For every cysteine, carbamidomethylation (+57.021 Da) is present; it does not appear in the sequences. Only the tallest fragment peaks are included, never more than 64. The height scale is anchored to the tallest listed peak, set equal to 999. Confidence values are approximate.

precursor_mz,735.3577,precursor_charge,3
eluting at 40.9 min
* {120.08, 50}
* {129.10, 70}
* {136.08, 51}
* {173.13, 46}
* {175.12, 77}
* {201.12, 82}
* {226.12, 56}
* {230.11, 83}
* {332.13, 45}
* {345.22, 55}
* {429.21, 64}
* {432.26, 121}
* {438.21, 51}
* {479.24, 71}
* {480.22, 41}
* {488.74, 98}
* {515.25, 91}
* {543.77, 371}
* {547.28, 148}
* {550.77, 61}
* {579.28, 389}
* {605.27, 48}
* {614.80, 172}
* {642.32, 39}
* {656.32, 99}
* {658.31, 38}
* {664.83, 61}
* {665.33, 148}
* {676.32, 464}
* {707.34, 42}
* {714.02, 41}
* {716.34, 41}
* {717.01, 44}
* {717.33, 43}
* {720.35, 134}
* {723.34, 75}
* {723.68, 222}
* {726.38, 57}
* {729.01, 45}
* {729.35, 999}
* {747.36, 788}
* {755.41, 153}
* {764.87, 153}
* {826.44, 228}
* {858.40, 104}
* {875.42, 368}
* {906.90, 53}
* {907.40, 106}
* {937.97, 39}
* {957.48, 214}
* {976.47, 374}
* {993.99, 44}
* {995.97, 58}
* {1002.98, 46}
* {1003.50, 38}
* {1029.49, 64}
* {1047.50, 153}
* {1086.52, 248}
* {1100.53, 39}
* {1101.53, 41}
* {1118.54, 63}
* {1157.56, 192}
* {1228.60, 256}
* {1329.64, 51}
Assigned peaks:
175.12  y_1
345.22  y_3
432.26  y_4
547.28  y_5
676.32  y_6
747.36  y_7
875.42  y_8
438.21  y_8²⁺
976.47  y_9
488.74  y_9²⁺
1047.50  y_10
1118.54  y_11
755.41  b_6
826.44  b_7
957.48  b_8
479.24  b_8²⁺
1086.52  b_9
543.77  b_9²⁺
1157.56  b_10
579.28  b_10²⁺
1228.60  b_11
614.80  b_11²⁺
1329.64  b_12
665.33  b_12²⁺
729.35  b_13²⁺
764.87  b_14²⁺
658.31  y_6-H2O
858.40  y_8-NH3
429.21  y_8-H2O²⁺
480.22  y_9-NH3²⁺
1029.49  y_10-H2O
515.25  y_10-H2O²⁺
1100.53  y_11-H2O
550.77  y_11-H2O²⁺
656.32  b_12-H2O²⁺
720.35  b_13-H2O²⁺
201.12  a_2
230.11  TQ internal
332.13  EAM internal
1101.53  y_11-H2O 13C
Candidates, best first:
  DLQRLEAMEAATQAEDSGLR (0.99)
Mods: none
Calculated mass: 2203.0539 Da
Mass error: -1.2 ppm
Intensity explained: 84%
Measured neutral mass: 2203.051 Da

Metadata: Fragment ions were generated by HCD. Material: synthetic peptides.